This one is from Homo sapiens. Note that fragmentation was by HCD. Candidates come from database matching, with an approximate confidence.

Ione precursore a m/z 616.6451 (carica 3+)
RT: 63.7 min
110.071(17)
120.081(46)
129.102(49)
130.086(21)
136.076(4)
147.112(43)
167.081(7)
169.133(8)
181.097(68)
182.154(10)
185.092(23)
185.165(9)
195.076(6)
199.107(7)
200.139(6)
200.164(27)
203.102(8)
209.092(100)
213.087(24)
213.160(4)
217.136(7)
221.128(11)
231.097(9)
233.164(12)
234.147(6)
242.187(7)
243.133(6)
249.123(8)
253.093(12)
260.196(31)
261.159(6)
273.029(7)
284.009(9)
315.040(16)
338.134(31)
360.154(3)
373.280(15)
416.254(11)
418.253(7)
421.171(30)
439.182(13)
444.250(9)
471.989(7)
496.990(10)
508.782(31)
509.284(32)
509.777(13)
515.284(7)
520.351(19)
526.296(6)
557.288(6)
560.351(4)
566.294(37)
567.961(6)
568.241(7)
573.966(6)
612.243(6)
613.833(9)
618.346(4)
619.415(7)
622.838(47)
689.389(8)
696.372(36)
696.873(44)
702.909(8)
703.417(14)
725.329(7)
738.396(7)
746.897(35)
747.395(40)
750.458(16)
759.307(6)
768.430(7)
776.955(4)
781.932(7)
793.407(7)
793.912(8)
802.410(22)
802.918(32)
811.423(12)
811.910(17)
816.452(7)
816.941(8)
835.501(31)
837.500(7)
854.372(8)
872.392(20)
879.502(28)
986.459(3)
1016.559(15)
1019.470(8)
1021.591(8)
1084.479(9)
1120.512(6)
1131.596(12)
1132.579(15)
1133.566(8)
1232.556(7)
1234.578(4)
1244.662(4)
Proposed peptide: EPETFLDHEMVFLLK [firm]
Chemical formula: C86H130N18O25S | Calculated monoisotopic mass: 1846.9175 Da | Precursor mass error: -2.2 ppm | Share of listed intensity explained: 61% | Stretches of unproven order: E1-P2
Peak annotations: {"imm. H": 110.071, "imm. F": 120.081, "y1-H2O": 129.102, "y1-NH3": 130.086, "y1": 147.112, "a2": 199.107, "int. ET-CO": 203.102, "b2-H2O": 209.092, "int. ET-H2O": 213.087, "int. TF-CO": 221.128, "int. ET": 231.097, "int. FL-CO": 233.164, "y2-H2O": 242.187, "int. TF": 249.123, "int. DH": 253.093, "y2": 260.196, "int. FL": 261.159, "b3-H2O": 338.134, "y3": 373.280, "b4-H2O": 439.182, "y8++": 508.782, "y8++ 13C": 509.284, "y4": 520.351, "y9-H2O++": 557.288, "y9++": 566.294, "y10-H2O++": 613.833, "y5": 619.415, "y10++": 622.838, "y11++": 696.372, "y11++ 13C": 696.873, "y12++": 746.897, "y12++ 13C": 747.395, "y6": 750.458, "y13-H2O++": 802.410, "y13-H2O++ 13C": 802.918, "y13++": 811.423, "y7": 879.502, "y8": 1016.559, "y9": 1131.596, "y10": 1244.662}